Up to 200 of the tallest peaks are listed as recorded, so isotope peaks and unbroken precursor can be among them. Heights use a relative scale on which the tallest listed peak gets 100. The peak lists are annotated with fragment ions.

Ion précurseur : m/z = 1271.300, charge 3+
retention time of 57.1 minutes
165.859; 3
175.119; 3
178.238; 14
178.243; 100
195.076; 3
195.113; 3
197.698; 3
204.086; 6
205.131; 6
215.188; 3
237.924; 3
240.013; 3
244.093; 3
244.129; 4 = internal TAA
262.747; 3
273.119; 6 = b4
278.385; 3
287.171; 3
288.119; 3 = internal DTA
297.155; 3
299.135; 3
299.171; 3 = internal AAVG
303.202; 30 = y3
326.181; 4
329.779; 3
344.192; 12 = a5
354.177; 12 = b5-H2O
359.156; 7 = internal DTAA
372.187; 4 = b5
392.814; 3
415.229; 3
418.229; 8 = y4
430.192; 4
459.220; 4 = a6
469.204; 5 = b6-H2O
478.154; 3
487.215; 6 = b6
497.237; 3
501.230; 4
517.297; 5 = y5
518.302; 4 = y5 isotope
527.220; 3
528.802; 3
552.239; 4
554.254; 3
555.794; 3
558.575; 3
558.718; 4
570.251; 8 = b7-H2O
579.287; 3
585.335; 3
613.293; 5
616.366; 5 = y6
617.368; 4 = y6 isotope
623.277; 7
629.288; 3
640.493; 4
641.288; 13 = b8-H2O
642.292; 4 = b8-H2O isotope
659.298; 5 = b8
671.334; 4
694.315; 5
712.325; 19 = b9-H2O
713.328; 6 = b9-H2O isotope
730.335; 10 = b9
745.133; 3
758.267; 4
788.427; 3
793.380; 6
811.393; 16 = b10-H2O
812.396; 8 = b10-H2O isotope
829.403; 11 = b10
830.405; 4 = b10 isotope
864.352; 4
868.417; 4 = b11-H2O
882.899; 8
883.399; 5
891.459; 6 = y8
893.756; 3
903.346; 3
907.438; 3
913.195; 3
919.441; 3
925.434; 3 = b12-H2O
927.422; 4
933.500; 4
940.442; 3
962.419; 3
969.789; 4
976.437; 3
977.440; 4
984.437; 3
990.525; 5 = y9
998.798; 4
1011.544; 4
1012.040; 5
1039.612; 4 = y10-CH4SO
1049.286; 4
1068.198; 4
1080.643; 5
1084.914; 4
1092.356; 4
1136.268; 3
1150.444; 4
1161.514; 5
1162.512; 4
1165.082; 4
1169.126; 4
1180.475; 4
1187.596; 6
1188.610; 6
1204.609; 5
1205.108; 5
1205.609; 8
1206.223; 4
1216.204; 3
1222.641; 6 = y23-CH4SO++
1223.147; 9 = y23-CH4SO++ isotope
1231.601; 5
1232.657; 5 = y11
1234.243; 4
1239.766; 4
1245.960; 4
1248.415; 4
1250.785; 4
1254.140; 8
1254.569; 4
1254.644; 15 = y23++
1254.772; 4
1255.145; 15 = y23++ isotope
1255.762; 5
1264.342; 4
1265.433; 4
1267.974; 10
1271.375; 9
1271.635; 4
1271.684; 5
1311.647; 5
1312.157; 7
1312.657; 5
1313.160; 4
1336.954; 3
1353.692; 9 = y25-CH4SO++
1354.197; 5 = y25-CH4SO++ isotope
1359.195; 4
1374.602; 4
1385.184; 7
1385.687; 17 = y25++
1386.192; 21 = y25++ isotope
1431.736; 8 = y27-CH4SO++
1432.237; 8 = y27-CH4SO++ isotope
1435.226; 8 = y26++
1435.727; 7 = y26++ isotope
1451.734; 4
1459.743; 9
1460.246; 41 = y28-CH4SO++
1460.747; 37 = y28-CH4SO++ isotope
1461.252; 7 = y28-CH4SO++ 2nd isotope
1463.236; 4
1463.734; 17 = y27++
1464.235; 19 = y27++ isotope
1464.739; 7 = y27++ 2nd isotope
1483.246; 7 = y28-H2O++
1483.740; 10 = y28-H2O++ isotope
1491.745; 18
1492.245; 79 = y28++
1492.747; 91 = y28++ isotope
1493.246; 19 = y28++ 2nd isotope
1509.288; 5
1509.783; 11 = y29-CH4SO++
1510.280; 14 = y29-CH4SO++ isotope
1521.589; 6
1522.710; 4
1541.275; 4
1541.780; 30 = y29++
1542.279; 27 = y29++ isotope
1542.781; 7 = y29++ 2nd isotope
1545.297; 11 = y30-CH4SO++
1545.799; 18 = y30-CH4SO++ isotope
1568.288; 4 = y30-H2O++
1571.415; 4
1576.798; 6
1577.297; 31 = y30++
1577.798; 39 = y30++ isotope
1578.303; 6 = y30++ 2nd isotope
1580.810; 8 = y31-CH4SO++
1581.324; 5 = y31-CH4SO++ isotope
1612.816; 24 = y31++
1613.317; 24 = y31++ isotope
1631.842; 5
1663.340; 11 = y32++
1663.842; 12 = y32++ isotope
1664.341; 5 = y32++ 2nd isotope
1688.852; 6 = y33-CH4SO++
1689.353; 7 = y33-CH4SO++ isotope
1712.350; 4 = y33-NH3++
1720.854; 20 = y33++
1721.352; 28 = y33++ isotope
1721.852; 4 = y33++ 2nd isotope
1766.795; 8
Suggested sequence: GTGGVDTAAVGGVFDVSN(deam)ADRLGFSEVELVQM(ox)VVDGVK (likely)
Measured neutral mass: 3810.878 Da

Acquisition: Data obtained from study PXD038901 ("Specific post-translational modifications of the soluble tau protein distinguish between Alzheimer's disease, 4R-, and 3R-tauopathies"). The sample comes from Homo sapiens. Experimental condition: material: post mortem brain cortex. Proteolysis was carried out with trypsin. The peptide ions were fragmented by HCD; the mass spectrometer was Orbitrap Fusion Lumos.